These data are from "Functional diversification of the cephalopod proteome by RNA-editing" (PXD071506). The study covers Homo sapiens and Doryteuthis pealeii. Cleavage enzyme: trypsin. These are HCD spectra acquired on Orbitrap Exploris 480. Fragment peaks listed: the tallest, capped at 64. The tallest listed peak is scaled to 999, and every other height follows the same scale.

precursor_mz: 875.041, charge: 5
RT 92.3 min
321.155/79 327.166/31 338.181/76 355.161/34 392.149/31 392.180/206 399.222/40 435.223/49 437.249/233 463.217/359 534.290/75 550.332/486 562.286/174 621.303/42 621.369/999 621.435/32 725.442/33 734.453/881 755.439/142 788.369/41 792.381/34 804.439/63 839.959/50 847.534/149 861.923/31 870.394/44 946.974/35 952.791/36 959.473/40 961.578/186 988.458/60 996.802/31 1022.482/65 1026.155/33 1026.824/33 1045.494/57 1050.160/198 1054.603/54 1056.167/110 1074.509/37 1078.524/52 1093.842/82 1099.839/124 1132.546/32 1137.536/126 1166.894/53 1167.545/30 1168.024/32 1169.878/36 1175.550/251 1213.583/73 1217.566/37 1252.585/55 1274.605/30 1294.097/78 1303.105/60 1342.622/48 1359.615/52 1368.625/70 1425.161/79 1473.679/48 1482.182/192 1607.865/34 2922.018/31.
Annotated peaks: y2 +YR at 338.181; y3 +V at 437.249; y4 +L at 550.332; y5 +A at 621.369; y6 +L at 734.453; y7 +I at 847.534; y8 +N at 961.578; b3 +YEV at 392.180; b4 +A at 463.217; b5 +V at 562.286; b27+++ at 1022.482; b28+++ +T at 1056.167; b29+++ +M at 1099.839; b30+++ +L at 1137.536; b31+++ +N at 1175.550; y2-NH3 at 321.155; a4 at 435.223; a5 at 534.290; internal-EVAV at 399.222
Candidate peptides: {"YEVAVPLC(cys)KQALEDLEKTSGHDHPDVATMLNILALVYR": "25%"}